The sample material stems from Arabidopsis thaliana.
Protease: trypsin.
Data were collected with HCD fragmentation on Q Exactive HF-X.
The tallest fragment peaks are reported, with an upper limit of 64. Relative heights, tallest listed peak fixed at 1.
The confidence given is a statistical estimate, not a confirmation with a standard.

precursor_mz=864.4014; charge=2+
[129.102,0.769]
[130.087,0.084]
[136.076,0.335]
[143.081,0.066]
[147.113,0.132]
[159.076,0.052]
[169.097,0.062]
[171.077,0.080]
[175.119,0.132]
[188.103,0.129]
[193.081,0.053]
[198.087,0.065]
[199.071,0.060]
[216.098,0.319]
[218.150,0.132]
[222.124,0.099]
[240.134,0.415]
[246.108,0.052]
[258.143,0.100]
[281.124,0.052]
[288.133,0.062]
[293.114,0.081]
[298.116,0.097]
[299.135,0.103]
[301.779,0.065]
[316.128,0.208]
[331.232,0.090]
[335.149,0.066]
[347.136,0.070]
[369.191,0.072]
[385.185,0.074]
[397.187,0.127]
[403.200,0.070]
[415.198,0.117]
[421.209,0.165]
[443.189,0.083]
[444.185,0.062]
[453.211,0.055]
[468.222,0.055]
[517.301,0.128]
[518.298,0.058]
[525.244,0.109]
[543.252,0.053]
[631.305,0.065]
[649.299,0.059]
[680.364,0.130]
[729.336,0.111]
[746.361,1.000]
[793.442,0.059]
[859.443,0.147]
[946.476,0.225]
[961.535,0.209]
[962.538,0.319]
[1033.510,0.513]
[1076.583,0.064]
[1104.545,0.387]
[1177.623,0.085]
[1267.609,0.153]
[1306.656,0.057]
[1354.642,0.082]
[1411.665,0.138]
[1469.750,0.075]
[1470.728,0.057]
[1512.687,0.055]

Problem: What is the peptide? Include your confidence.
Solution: NTTGSYASSLPSNLC[Carbamidomethyl]R
Conf.: 99%
Other possibilities: none close

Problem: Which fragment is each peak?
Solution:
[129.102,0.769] ?
[130.087,0.084] ?
[136.076,0.335] immonium Y
[143.081,0.066] ?
[147.113,0.132] ?
[159.076,0.052] int(TG)
[169.097,0.062] ?
[171.077,0.080] ?
[175.119,0.132] y1
[188.103,0.129] a2
[193.081,0.053] ?
[198.087,0.065] b2-H2O
[199.071,0.060] b2-NH3
[216.098,0.319] b2
[218.150,0.132] ?
[222.124,0.099] ?
[240.134,0.415] ?
[246.108,0.052] int(TGS)
[258.143,0.100] ?
[281.124,0.052] ?
[288.133,0.062] ?
[293.114,0.081] ?
[298.116,0.097] ?
[299.135,0.103] b3-H2O
[301.779,0.065] ?
[316.128,0.208] ?
[331.232,0.090] ?
[335.149,0.066] y2
[347.136,0.070] ?
[369.191,0.072] ?
[385.185,0.074] ?
[397.187,0.127] ?
[403.200,0.070] ?
[415.198,0.117] ?
[421.209,0.165] ?
[443.189,0.083] b5-H2O
[444.185,0.062] ?
[453.211,0.055] ?
[468.222,0.055] ?
[517.301,0.128] ?
[518.298,0.058] ?
[525.244,0.109] ?
[543.252,0.053] ?
[631.305,0.065] ?
[649.299,0.059] ?
[680.364,0.130] ?
[729.336,0.111] y6-NH3
[746.361,1.000] y6
[793.442,0.059] ?
[859.443,0.147] y7
[946.476,0.225] y8
[961.535,0.209] ?
[962.538,0.319] ?
[1033.510,0.513] y9
[1076.583,0.064] ?
[1104.545,0.387] y10
[1177.623,0.085] ?
[1267.609,0.153] y11
[1306.656,0.057] ?
[1354.642,0.082] y12
[1411.665,0.138] y13
[1469.750,0.075] ?
[1470.728,0.057] ?
[1512.687,0.055] ?